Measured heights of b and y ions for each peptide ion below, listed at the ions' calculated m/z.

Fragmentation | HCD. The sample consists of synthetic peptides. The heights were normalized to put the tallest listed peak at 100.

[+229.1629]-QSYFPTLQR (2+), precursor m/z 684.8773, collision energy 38
<pre>
175.119 [100] "y1+"
303.178 [14] "y2+"
358.229 [65] "b1+"
381.219 [3] "y6++"
416.262 [11] "y3+"
445.261 [47] "b2+"
517.309 [5] "y4+"
608.324 [79] "b3+"
614.362 [35] "y5+"
755.393 [92] "b4+"
761.430 [18] "y6+"
852.445 [3] "b5+"
924.494 [12] "y7+"
953.493 [21] "b6+"
1011.526 [32] "y8+"
1066.577 [6] "b7+"
</pre>

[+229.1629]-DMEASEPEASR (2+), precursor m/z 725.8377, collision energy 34
<pre>
175.119 [29] "y1+"
333.188 [43] "y3+"
345.197 [43] "b1+"
559.283 [100] "y5+"
605.280 [29] "b3+"
676.317 [14] "b4+"
763.349 [14] "b5+"
846.395 [29] "y8+"
892.392 [71] "b6+"
1106.478 [14] "y10+"
1118.487 [14] "b8+"
</pre>

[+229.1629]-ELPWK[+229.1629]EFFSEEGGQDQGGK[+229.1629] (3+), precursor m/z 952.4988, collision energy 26
<pre>
359.213 [40] "b1+"
376.276 [17] "y1+"
433.297 [20] "y2+"
472.297 [60] "b2+"
490.319 [40] "y3+"
556.847 [27] "b5++"
618.377 [90] "y4+"
621.368 [40] "b6++"
694.903 [43] "b7++"
733.404 [30] "y5+"
768.437 [73] "b8++"
811.953 [20] "b9++"
861.463 [13] "y6+"
876.474 [87] "b10++"
918.484 [20] "y7+"
940.995 [100] "b11++"
969.506 [27] "b12++"
975.506 [67] "y8+"
1062.046 [43] "b14++"
1104.548 [13] "y9+"
1119.560 [83] "b15++"
1183.589 [30] "b16++"
1192.600 [63] "y17++"
1249.142 [30] "y18++"
</pre>

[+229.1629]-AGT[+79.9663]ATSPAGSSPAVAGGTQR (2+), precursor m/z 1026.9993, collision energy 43
<pre>
175.119 [99] "y1+"
301.207 [98] "b1+"
303.178 [17] "y2+"
358.229 [65] "b2+"
404.225 [10] "y3+"
461.247 [14] "y4+"
518.268 [37] "y5+"
589.305 [37] "y6+"
688.374 [28] "y7+"
759.411 [14] "y8+"
856.464 [71] "y9+"
943.496 [34] "y10+"
1087.549 [28] "y12+"
1158.586 [14] "y13+"
1255.639 [100] "y14+"
1342.671 [39] "y15+"
1443.719 [19] "y16+"
1514.756 [23] "y17+"
</pre>

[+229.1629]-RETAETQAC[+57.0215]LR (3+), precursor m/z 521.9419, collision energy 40
<pre>
175.119 [100] "y1+"
193.639 [5] "b1++"
258.161 [7] "b2++"
288.203 [8] "y2+"
308.684 [4] "b3++"
386.271 [3] "b1+"
408.724 [16] "b5++"
448.234 [12] "y3+"
519.271 [27] "y4+"
523.277 [26] "b7++"
558.796 [15] "b8++"
638.811 [6] "b9++"
647.329 [17] "y5+"
748.377 [18] "y6+"
816.441 [6] "b5+"
877.420 [8] "y7+"
948.457 [5] "y8+"
1049.504 [5] "y9+"
</pre>

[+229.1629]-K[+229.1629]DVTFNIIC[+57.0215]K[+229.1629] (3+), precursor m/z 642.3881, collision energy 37
<pre>
268.657 [2] "y2++"
294.218 [2] "b1++"
325.199 [2] "y3++"
351.731 [59] "b2++"
376.276 [19] "y1+"
401.265 [15] "b3++"
451.789 [23] "b4++"
525.323 [21] "b5++"
536.306 [60] "y2+"
582.345 [100] "b6++"
587.428 [2] "b1+"
638.887 [22] "b7++"
649.390 [46] "y3+"
695.429 [5] "b8++"
702.455 [8] "b2+"
762.474 [10] "y4+"
775.444 [1] "b9++"
801.523 [3] "b3+"
876.517 [14] "y5+"
902.571 [5] "b4+"
1023.586 [6] "y6+"
1049.640 [3] "b5+"
1124.634 [4] "y7+"
1163.682 [12] "b6+"
1223.702 [4] "y8+"
1276.767 [3] "b7+"
1389.851 [2] "b8+"
</pre>

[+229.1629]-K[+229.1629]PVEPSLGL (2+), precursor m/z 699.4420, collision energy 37
<pre>
132.102 [4] "y1+"
189.123 [8] "y2+"
302.207 [5] "y3+"
389.239 [2] "y4+"
456.800 [75] "b4++"
486.292 [20] "y5+"
505.326 [30] "b5++"
548.842 [100] "b6++"
587.428 [42] "b1+"
605.384 [29] "b7++"
615.335 [1] "y6+"
633.895 [25] "b8++"
684.481 [2] "b2+"
783.549 [7] "b3+"
811.456 [4] "y8+"
912.592 [20] "b4+"
1096.677 [5] "b6+"
</pre>

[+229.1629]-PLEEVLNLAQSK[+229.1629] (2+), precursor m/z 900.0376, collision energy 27
<pre>
376.276 [86] "y1+"
440.307 [57] "b2+"
463.308 [100] "y2+"
569.350 [100] "b3+"
591.366 [71] "y3+"
662.403 [100] "y4+"
698.392 [86] "b4+"
775.488 [43] "y5+"
797.461 [100] "b5+"
889.530 [100] "y6+"
910.545 [100] "b6+"
1002.615 [86] "y7+"
1024.588 [43] "b7+"
1101.683 [43] "y8+"
1137.672 [57] "b8+"
1208.709 [43] "b9+"
1230.725 [43] "y9+"
1336.767 [14] "b10+"
1359.768 [29] "y10+"
1423.799 [14] "b11+"
</pre>